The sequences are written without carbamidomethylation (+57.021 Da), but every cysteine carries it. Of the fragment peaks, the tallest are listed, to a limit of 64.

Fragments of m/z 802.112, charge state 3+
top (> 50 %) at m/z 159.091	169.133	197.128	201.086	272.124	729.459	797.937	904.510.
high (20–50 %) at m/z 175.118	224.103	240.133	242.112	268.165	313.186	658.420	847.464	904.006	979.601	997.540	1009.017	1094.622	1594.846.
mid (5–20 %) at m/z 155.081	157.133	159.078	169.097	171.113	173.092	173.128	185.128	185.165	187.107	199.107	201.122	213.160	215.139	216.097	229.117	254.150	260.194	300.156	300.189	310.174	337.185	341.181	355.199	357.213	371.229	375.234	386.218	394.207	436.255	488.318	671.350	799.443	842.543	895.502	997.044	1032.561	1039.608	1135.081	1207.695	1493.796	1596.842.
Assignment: GSPVASVLVTNGDIDHIAGLLSLR - almost certain, 99%
Mods: none
Formula: C105H178N30O34
Calculated monoisotopic mass: 2403.3122 Da
Intensity explained: 52%
Source protein: Coenzyme PQQ synthesis protein B (pqqB, Q5LTB1)
Position in protein: 75-98
Taxon: Ruegeria pomeroyi
Order taken from the database: G1-P3, S6-V7, N11-D13, G19-L20, S22-L23
Ions assigned:
175.12 y(1)
375.23 y(3)
488.32 y(4)
658.42 y(6)
729.46 y(7)
842.54 y(8)
979.60 y(9)
1094.62 y(10)
1207.70 y(11)
1493.80 y(14)
1594.85 y(15)
797.94 y(15)++
847.46 y(16)++
904.01 y(17)++
997.04 y(19)++
1032.56 y(20)++
242.11 b(3)
341.18 b(4)
895.50 y(17)-NH3++
224.10 b(3)-H2O
394.21 b(5)-H2O
313.19 a(4)
268.17 PVA internal
300.19 SVL internal
355.20 SPVA internal
357.21 VASV internal
371.23 ASVL internal
904.51 y(17)++ iso1
997.54 y(19)++ iso1

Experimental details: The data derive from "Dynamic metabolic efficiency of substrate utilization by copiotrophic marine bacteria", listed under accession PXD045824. Species listed for the study: Alteromonas macleodii and Ruegeria pomeroyi DSS-3. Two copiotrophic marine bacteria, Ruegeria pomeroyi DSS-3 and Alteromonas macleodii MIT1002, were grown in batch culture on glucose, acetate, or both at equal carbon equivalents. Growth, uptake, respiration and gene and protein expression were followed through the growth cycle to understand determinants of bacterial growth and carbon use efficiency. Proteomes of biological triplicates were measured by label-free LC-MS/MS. Sample details: strain: DSS-3; material: cells; medium: acetate. The proteins had been digested by trypsin. Instrument | Orbitrap Fusion.